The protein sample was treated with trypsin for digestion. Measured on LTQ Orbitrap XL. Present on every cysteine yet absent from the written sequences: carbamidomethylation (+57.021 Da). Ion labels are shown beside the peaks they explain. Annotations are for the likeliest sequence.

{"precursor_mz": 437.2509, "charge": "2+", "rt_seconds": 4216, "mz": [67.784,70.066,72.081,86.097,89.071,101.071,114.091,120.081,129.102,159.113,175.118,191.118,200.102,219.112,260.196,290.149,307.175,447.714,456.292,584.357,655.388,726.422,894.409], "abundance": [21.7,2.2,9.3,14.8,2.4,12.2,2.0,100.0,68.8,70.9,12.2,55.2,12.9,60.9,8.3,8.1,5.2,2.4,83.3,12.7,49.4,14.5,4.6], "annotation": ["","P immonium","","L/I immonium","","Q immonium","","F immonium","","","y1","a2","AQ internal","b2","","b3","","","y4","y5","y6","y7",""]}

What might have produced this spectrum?
- FAAQPLAR, firm